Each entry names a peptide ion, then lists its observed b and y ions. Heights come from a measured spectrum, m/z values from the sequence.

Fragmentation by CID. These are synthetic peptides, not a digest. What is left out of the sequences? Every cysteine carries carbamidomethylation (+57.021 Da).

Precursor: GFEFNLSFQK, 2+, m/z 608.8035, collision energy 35
205.097 15.6 <b2>
275.171 5.9 <y2>
334.140 12.7 <b3>
422.240 38.7 <y3>
442.237 1.3 <y7++>
481.208 10.1 <b4>
506.759 19.1 <y8++>
509.272 100.0 <y4>
580.293 4.7 <y9++>
595.251 10.3 <b5>
622.356 18.5 <y5>
708.335 43.6 <b6>
736.399 37.5 <y6>
795.367 19.3 <b7>
883.467 63.7 <y7>
942.436 7.4 <b8>
1012.510 38.2 <y8>
1070.494 21.0 <b9>

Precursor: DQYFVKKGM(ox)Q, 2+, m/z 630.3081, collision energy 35
244.093 52.1 <b2>
294.112 2.0 <y2>
351.133 4.3 <y3>
353.699 1.4 <y6++>
391.198 1.4 <b6++>
407.156 46.1 <b3>
427.234 8.6 <y7++>
455.245 0.2 <b7++>
479.228 27.5 <y4>
508.765 91.7 <y8++>
554.225 21.2 <b4>
557.273 12.6 <b9++>
572.795 100.0 <y9++>
607.323 66.5 <y5>
653.293 13.9 <b5>
706.392 63.6 <y6>
781.388 1.0 <b6>
853.460 76.0 <y7>
909.483 12.4 <b7>
966.504 4.3 <b8>
1016.523 39.9 <y8>
1113.540 6.7 <b9>

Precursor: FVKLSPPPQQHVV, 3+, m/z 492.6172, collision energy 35
188.123 0.1 <b3++>
217.155 1.1 <y2>
247.144 6.4 <b2>
288.181 0.5 <b5++>
305.669 2.3 <y5++>
336.708 43.8 <b6++>
354.195 8.9 <y6++>
354.214 8.9 <y3>
375.239 1.6 <b3>
385.234 96.5 <b7++>
402.722 14.1 <y7++>
433.760 7.8 <b8++>
451.248 70.1 <y8++>
482.272 8.5 <y4>
488.323 0.5 <b4>
494.764 0.1 <y9++>
551.306 4.0 <y10++>
561.819 1.6 <b10++>
575.355 24.9 <b5>
610.331 8.4 <y5>
615.354 32.6 <y11++>
630.348 5.0 <b11++>
664.888 1.8 <y12++>
672.408 26.5 <b6>
679.883 15.2 <b12++>
707.383 100.0 <y6>
769.461 2.3 <b7>
804.436 14.8 <y7>
866.513 0.1 <b8>
901.489 0.4 <y8>
988.521 0.1 <y9>
994.572 0.1 <b9>

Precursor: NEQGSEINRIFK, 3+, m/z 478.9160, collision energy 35
147.113 0.5 <y1>
147.594 0.5 <y2++>
204.136 0.1 <y3++>
244.093 18.4 <b2>
282.187 0.5 <y4++>
294.181 1.2 <y2>
339.208 3.0 <y5++>
372.151 7.2 <b3>
395.750 7.8 <y6++>
407.265 0.8 <y3>
429.173 3.4 <b4>
460.272 8.5 <y7++>
503.788 3.7 <y8++>
514.741 0.7 <b9++>
516.205 0.1 <b5>
532.298 87.0 <y9++>
571.283 0.7 <b10++>
596.328 100.0 <y10++>
644.818 2.5 <b11++>
645.247 2.5 <b6>
660.849 20.1 <y11++>
677.409 0.5 <y5>
758.332 0.2 <b7>
790.493 0.2 <y6>
919.536 0.1 <y7>
1006.568 0.1 <y8>
1028.476 0.1 <b9>
1063.589 0.1 <y9>
1141.560 0.1 <b10>

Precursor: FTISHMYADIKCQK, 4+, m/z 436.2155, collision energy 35
147.113 0.7 <y1>
188.437 0.2 <y4+++>
218.105 0.4 <y3++>
226.132 0.2 <y5+++>
249.123 8.1 <b2>
264.474 0.4 <y6+++>
275.171 0.4 <y2>
282.152 1.2 <y4++>
288.153 0.4 <y7+++>
293.653 1.0 <b5++>
338.694 100.0 <y5++>
342.508 0.2 <y8+++>
359.173 0.2 <b6++>
362.207 0.2 <b3>
386.188 1.0 <y9+++>
396.208 0.6 <y6++>
431.726 0.5 <y7++>
435.202 0.1 <y3>
440.705 1.1 <b7++>
449.239 0.8 <b4>
460.885 9.0 <y11+++>
476.223 7.0 <b8++>
489.897 0.3 <b12+++>
498.579 80.6 <y12+++>
513.258 3.6 <y8++>
532.262 47.3 <y13+++>
532.583 47.3 <b13+++>
533.737 20.1 <b9++>
563.297 2.0 <y4>
578.778 4.8 <y9++>
586.298 0.7 <b5>
590.279 0.4 <b10++>
647.308 1.0 <y10++>
654.326 0.1 <b11++>
676.381 0.2 <y5>
690.824 5.1 <y11++>
717.339 0.7 <b6>
734.342 0.2 <b12++>
797.889 0.1 <y13++>
862.445 0.1 <y7>
880.402 0.7 <b7>
951.439 0.3 <b8>
1025.508 0.1 <y8>
1066.466 0.1 <b9>
1179.550 0.1 <b10>

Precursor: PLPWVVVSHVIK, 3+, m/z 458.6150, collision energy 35
130.602 0.3 <y2++>
147.113 1.0 <y1>
211.144 13.2 <b2>
248.666 0.3 <y4++>
260.197 1.1 <y2>
292.182 1.4 <y5++>
308.197 0.2 <b3>
341.716 6.2 <y6++>
359.265 1.2 <y3>
391.250 8.6 <y7++>
440.784 3.3 <y8++>
494.276 1.5 <b4>
496.324 2.0 <y4>
508.290 2.4 <b9++>
533.824 1.6 <y9++>
557.824 4.3 <b10++>
582.350 100.0 <y10++>
583.356 81.6 <y5>
593.345 13.1 <b5>
614.366 0.7 <b11++>
638.892 2.7 <y11++>
682.425 14.1 <y6>
692.413 6.6 <b6>
781.493 5.3 <y7>
791.481 0.7 <b7>
878.513 0.1 <b8>
880.561 3.8 <y8>
1015.572 0.1 <b9>
1066.641 0.2 <y9>
1114.641 0.5 <b10>

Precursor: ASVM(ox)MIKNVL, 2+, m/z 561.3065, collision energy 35
159.076 0.1 <b2>
231.170 0.8 <y2>
258.145 0.3 <b3>
345.213 0.5 <y3>
359.220 0.1 <y6++>
389.204 0.5 <b7++>
405.180 0.7 <b4>
432.738 0.7 <y7++>
446.225 18.0 <b8++>
473.308 16.3 <y4>
482.272 100.0 <y8++>
495.759 33.0 <b9++>
536.221 1.0 <b5>
586.392 1.4 <y5>
649.305 5.9 <b6>
717.433 1.1 <y6>
777.400 3.7 <b7>
864.468 2.1 <y7>
891.443 13.6 <b8>
963.537 0.1 <y8>
990.511 5.7 <b9>